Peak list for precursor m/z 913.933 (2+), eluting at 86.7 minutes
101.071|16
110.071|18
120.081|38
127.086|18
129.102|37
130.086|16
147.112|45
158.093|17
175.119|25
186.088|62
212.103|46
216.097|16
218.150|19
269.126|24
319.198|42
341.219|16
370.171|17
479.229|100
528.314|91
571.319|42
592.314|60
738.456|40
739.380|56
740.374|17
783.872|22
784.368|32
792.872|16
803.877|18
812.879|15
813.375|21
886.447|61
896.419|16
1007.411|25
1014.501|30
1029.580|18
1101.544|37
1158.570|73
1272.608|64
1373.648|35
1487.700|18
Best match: NAGPNTNGSQFFLC[Carbamidomethyl]TAK (0.50); alternatively NAGPNTNGSQFFIC[Carbamidomethyl]TAK (0.50)
Fragment annotation for the first candidate:
- imm Q, 101.071
- imm F, 120.081
- y1-H2O, 129.102
- y1-NH3, 130.086
- y1, 147.112
- a2, 158.093
- b2, 186.088
- internal PN, 212.103
- internal NT, 216.097
- y2, 218.150
- internal GPN, 269.126
- y3, 319.198
- internal GPNT, 370.171
- y4, 479.229
- y5, 592.314
- y6, 739.380
- y14-H2O 2+, 783.872
- y14-NH3 2+, 784.368
- y14 2+, 792.872
- y15-NH3 2+, 812.879
- y15-NH3 2+ M+1, 813.375
- y7, 886.447
- y8, 1014.501
- y9, 1101.544
- y10, 1158.570
- y11, 1272.608
- y12, 1373.648
- y13, 1487.700

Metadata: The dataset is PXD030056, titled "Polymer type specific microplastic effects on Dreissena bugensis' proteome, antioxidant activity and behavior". Organism(s): Dreissena rostriformis bugensis. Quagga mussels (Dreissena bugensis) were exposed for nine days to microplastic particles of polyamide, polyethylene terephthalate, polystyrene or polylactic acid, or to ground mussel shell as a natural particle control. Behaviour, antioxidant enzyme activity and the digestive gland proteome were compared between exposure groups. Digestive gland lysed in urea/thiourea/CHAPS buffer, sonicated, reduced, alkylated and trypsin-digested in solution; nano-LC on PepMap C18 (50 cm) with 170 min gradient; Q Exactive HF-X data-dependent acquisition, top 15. Peptides were generated by digestion with trypsin. Run on Q Exactive HF-X.